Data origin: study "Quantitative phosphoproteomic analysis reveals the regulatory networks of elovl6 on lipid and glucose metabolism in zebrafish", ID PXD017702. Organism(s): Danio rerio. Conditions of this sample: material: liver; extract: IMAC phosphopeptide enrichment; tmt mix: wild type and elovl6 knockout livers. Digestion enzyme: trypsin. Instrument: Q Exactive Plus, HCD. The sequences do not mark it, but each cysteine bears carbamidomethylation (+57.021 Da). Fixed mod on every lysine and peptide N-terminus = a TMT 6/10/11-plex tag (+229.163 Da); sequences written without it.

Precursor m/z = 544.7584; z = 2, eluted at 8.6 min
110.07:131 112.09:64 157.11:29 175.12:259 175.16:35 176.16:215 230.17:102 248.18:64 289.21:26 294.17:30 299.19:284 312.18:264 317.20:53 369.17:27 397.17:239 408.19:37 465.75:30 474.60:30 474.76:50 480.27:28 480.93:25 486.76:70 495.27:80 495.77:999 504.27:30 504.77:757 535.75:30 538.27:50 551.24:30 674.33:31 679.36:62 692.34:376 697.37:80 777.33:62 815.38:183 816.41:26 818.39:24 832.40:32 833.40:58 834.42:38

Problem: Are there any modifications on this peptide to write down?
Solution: Yes, record phosphorylation on S1.

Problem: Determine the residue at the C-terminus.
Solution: Arginine, i.e. R.

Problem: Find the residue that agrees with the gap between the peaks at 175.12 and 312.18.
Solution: Here the gap is 137.06, a match for histidine (H) with its residue mass of 137.06.

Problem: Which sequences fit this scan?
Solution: S(ph)PGPEHR (prob. 0.98)

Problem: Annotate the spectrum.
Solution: prec-H3PO4 2+ 495.77, y6 692.34, y2 312.18, y1 175.12, b1 397.17, H immonium 110.07, cleaved tag 230.17, R-NH3 immonium 112.09, b5-H3PO4 679.36, b5 777.33, y4 538.27, y6-H2O 674.33, y2-H2O 294.17, b3 551.24, prec-H2O 2+ 535.75, y1-H2O 157.11, a1 369.17